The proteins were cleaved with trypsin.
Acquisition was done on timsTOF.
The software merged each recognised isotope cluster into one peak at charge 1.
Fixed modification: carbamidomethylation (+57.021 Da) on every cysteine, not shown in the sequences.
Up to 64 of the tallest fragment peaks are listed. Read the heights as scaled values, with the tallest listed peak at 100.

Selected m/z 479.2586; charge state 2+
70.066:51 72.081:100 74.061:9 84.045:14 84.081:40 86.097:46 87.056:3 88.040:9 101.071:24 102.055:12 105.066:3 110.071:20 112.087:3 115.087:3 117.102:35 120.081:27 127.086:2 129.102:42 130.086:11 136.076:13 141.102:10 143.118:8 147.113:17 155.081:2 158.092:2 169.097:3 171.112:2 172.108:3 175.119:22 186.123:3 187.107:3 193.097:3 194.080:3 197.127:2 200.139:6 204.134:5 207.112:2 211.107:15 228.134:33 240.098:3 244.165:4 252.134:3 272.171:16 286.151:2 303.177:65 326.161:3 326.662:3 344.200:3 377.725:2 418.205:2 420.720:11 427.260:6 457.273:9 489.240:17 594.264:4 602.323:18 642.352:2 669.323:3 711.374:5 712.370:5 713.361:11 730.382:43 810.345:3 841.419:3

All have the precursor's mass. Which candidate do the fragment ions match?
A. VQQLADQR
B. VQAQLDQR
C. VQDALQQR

A fits best. Ion types: b and y; matched: 7 for A, 5 for B and 4 for C.

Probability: 99%
Labelled peaks:
| m/z | ion |
|---|---|
| 72.081 | imm(V) |
| 84.045 | imm(Q-NH3) |
| 86.097 | imm(L/I) |
| 88.040 | imm(D) |
| 101.071 | imm(Q) |
| 112.087 | imm(R-NH3) |
| 158.092 | y1-NH3 |
| 175.119 | y1 |
| 200.139 | a2 |
| 211.107 | b2-NH3 |
| 228.134 | b2 |
| 286.151 | y2-NH3 |
| 303.177 | y2 |
| 418.205 | y3 |
| 420.720 | y7-H2O^2 |
| 489.240 | y4 |
| 602.323 | y5 |
| 712.370 | y6-H2O |
| 713.361 | y6-NH3 |
| 730.382 | y6 |
| 841.419 | y7-NH3 |